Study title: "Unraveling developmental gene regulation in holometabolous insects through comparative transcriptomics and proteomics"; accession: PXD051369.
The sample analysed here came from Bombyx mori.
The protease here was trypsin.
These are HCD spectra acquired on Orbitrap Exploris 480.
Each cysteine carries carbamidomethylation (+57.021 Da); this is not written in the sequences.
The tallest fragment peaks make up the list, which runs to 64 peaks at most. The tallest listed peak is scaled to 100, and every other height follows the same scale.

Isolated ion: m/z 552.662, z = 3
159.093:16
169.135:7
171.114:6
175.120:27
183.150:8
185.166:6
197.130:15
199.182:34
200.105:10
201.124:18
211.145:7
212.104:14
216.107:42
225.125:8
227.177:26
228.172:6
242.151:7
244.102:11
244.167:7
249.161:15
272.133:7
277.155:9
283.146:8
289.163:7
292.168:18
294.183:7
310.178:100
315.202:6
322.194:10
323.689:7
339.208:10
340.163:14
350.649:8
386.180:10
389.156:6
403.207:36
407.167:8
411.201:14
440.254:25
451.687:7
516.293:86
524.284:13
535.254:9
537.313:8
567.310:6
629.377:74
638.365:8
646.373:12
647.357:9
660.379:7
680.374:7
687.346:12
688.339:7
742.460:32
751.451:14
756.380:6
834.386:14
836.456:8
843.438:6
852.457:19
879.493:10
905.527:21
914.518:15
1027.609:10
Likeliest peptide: VKPNQALYLIINNR - 0.99
Share of listed intensity explained: 41%
Bonds covered: 9 of 13
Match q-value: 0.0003
Fragment ions:
159.093:16 [?]
169.135:7 [?]
171.114:6 [?]
175.120:27 [y1]
183.150:8 [?]
185.166:6 [?]
197.130:15 [?]
199.182:34 [?]
200.105:10 [?]
201.124:18 [?]
211.145:7 [b2-NH3]
212.104:14 [?]
216.107:42 [?]
225.125:8 [?]
227.177:26 [?]
228.172:6 [b2]
242.151:7 [?]
244.102:11 [?]
244.167:7 [?]
249.161:15 [?]
272.133:7 [y2-NH3]
277.155:9 [?]
283.146:8 [?]
289.163:7 [y2]
292.168:18 [?]
294.183:7 [?]
310.178:100 [?]
315.202:6 [?]
322.194:10 [?]
323.689:7 [?]
339.208:10 [?]
340.163:14 [internal-PNQ]
350.649:8 [?]
386.180:10 [y3-NH3]
389.156:6 [?]
403.207:36 [y3]
407.167:8 [?]
411.201:14 [internal-PNQA]
440.254:25 [?]
451.687:7 [?]
516.293:86 [y4]
524.284:13 [internal-PNQAL]
535.254:9 [?]
537.313:8 [?]
567.310:6 [?]
629.377:74 [y5]
638.365:8 [b6]
646.373:12 [?]
647.357:9 [?]
660.379:7 [?]
680.374:7 [?]
687.346:12 [internal-PNQALY]
688.339:7 [?]
742.460:32 [y6]
751.451:14 [b7]
756.380:6 [?]
834.386:14 [?]
836.456:8 [?]
843.438:6 [?]
852.457:19 [?]
879.493:10 [?]
905.527:21 [y7]
914.518:15 [b8]
1027.609:10 [b9]